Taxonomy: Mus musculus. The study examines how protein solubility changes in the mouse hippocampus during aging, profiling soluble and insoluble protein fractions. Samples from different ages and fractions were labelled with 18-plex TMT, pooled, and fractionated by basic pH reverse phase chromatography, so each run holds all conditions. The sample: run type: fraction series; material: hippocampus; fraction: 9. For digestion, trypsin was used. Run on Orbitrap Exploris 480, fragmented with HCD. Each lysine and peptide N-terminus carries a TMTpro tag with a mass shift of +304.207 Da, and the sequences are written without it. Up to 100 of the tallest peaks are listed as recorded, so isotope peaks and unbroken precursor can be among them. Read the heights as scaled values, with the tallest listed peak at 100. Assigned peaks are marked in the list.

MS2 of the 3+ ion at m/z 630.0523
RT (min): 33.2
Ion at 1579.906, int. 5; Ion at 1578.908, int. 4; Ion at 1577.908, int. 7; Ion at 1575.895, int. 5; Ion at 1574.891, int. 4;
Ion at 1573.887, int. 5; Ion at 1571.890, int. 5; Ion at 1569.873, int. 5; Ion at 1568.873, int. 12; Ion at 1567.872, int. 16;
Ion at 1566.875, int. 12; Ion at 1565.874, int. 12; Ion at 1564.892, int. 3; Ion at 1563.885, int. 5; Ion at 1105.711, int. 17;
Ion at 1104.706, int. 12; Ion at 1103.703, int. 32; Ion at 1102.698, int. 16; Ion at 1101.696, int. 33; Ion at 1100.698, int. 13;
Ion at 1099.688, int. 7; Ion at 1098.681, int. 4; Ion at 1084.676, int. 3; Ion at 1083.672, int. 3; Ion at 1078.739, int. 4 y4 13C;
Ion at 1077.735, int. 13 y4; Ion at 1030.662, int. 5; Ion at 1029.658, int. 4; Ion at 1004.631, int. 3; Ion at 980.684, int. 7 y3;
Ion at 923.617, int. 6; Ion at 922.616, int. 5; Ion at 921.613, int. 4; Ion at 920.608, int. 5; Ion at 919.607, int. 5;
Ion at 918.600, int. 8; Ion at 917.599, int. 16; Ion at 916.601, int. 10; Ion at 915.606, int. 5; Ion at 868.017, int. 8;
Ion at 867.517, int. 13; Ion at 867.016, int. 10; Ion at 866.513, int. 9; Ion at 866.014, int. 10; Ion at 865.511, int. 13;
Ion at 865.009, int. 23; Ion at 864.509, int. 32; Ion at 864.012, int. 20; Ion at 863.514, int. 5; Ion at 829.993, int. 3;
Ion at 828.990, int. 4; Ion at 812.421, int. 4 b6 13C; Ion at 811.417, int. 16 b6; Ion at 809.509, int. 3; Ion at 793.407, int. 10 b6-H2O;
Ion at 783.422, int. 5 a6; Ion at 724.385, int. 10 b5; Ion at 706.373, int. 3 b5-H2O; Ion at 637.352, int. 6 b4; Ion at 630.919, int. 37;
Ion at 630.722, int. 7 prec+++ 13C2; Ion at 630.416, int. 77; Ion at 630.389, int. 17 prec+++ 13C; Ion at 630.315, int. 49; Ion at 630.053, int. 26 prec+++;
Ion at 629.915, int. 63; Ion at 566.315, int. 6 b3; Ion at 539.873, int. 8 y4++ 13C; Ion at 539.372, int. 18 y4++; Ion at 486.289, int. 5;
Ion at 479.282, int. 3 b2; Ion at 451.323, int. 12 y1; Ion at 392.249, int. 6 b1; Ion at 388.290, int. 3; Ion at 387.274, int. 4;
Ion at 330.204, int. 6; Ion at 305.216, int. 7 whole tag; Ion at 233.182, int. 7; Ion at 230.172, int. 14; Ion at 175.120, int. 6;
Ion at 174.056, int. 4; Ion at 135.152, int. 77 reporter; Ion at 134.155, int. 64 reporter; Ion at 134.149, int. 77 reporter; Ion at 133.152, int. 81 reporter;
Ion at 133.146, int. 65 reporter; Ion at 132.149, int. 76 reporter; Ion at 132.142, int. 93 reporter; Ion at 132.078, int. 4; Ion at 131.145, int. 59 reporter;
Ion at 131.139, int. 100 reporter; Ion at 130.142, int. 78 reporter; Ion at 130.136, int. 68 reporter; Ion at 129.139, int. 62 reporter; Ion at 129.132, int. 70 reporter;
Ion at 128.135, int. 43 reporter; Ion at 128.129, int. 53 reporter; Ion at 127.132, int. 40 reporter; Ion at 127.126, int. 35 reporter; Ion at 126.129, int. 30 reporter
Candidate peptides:
- SSSASSPPKK (99%)
Mods: only the fixed ones
Formula: C64[13C]21H145N15[15N]6O25
Calculated monoisotopic mass: 1887.1247 Da
Share of listed intensity explained: 64%
Species: Mus musculus
Order taken from the database: P8-K9